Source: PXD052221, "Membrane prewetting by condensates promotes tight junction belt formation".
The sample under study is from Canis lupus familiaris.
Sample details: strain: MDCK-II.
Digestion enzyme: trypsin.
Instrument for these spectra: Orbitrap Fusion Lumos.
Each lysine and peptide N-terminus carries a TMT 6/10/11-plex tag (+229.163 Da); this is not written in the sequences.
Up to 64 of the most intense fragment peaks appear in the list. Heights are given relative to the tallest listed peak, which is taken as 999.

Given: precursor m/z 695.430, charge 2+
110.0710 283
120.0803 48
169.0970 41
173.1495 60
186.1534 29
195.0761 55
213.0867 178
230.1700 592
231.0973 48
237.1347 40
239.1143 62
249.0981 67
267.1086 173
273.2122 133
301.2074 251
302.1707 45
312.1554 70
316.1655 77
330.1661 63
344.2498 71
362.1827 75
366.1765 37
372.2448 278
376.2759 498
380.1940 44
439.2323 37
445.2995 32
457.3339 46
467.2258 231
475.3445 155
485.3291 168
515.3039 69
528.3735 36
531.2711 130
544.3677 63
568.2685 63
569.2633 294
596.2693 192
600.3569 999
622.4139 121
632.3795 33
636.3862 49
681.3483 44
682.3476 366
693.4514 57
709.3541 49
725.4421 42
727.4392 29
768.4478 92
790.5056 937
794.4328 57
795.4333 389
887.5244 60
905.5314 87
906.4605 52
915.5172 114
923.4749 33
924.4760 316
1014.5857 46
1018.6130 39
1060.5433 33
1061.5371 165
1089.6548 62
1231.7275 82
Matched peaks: 120.0803 is Imm-F, 169.0970 is int. PA, 213.0867 is int. DP, 230.1700 is cleaved tag, 273.2122 is a1, 301.2074 is b1, 316.1655 is int. PAF, 344.2498 is a2, 372.2448 is b2, 376.2759 is y1, 457.3339 is a3, 475.3445 is y2, 485.3291 is b3, 600.3569 is b4, 622.4139 is y3, 693.4514 is y4, 768.4478 is b6, 790.5056 is y5, 887.5244 is y6-H2O, 905.5314 is y6, 915.5172 is b7, 1014.5857 is b8, 1018.6130 is y7, 1089.6548 is y8
Likeliest peptide: AALDPAFVK
Confidence: confident
Close rivals: none
Modifications: only the fixed ones
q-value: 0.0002